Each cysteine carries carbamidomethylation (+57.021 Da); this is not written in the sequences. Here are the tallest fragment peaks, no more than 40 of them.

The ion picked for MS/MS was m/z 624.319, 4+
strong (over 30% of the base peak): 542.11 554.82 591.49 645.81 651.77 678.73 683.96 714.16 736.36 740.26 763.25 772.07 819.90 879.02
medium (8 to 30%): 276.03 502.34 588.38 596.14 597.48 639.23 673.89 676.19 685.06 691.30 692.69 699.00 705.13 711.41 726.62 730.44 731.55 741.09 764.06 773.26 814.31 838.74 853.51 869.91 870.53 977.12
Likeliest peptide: LAEEVPVDVASYLYTGDFHQLK
Assignment confidence: 0.90
Alternatives: none in contention
Matched intensity: 30%
Protein: Metabotropic glycine receptor (Gpr158, Q8C419)
Residues: 74-95
Measured neutral mass: 2493.247 Da
Residues the ladder does not order: L1-V5, Y12-L13, Y14-K22
Assigned peaks: 554.82 = y9^2; 639.23 = b6; 651.77 = y17^3; 692.69 = y11^2; 736.36 = y12^2; 772.07 = y13^2; 853.51 = b8; 879.02 = y15^2; 977.12 = y17^2

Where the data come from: Organisms in this study: Mus musculus and Rattus norvegicus. The sample: material: brain membrane fraction; treatment: affinity purification with anti-GBRG2; method: Orbitrap Elite, CID top10. The peptides come from proteins digested with trypsin. Low-resolution MS/MS; allow 0.5 m/z on fragment masses.